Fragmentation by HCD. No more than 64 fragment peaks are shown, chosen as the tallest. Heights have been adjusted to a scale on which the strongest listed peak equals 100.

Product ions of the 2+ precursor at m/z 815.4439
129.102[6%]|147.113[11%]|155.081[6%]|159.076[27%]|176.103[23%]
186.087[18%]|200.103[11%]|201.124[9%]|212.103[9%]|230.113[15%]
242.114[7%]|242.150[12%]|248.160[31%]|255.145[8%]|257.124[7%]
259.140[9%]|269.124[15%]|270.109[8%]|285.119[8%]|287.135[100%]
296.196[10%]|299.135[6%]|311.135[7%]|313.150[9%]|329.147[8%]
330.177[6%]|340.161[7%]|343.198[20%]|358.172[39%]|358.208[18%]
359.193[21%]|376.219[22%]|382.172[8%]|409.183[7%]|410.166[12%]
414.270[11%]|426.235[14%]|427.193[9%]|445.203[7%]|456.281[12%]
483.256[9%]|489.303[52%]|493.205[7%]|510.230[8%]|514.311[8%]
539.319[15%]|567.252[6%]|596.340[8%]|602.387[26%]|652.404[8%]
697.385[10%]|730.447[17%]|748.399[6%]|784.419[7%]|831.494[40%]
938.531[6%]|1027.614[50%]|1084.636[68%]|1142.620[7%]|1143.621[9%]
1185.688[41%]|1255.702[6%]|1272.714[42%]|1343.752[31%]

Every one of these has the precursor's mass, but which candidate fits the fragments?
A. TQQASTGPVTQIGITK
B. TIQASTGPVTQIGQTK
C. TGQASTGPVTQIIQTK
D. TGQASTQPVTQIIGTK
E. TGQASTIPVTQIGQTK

C, namely TGQASTGPVTQIIQTK. Ion types: b and y; matched: 5 for A, 4 for B, 17 for C, 10 for D and 11 for E.

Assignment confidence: very strong, 99%
Fragment annotation:
ion	m/z
y1-H2O+	129.102
y1+	147.113
int GP	155.081
b2+	159.076
int GQ	186.087
int QA	200.103
int VT	201.124
int TQ-H2O	212.103
int TQ	230.113
int QI	242.150
y2+	248.160
int GQA	257.124
a3+	259.140
b3-H2O+	269.124
b3-NH3+	270.109
b3+	287.135
a4+	330.177
b4-H2O+	340.161
int TQI	343.198
b4+	358.172
y3-H2O+	358.208
y3-NH3+	359.193
y3+	376.219
int PVTQ	426.235
b5-H2O+	427.193
b5+	445.203
int TQII	456.281
y4+	489.303
y9++	514.311
int PVTQI	539.319
y5+	602.387
int PVTQII	652.404
y6+	730.447
y7+	831.494
y9+	1027.614
y10+	1084.636
y11+	1185.688
y12+	1272.714
y13+	1343.752